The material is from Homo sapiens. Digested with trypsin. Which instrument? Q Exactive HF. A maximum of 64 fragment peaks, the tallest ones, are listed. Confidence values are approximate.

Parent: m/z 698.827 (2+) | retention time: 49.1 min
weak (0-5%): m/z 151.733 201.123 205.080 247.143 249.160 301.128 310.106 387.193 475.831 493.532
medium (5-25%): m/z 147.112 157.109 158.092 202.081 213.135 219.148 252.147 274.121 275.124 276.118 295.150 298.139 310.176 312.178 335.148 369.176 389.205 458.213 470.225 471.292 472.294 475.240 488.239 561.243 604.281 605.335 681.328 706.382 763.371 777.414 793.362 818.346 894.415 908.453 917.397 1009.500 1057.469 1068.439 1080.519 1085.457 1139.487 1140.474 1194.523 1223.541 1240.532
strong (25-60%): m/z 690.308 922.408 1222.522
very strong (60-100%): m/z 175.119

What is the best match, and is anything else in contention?
RTFGMAEEYHR
Certainty: very strong

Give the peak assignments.
175.119 y(1)
312.178 y(2)
475.240 y(3)
604.281 y(4)
1139.487 y(9)
1240.532 y(10)
793.362 b(7)
922.408 b(8)
1085.457 b(9)
1222.522 b(10)
157.109 y(1)-18
158.092 y(1)-17
295.150 y(2)-17
458.213 y(3)-17
917.397 y(7)-18
561.243 y(9)-18^2
1068.439 b(9)-17
894.415 a(8)
1057.469 a(9)
1194.523 a(10)
690.308 p-17^2
301.128 internal-YH

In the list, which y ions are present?
y1, y2, y3, y4, y9 and y10.

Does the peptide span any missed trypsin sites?
The sequence shows 1: after R1.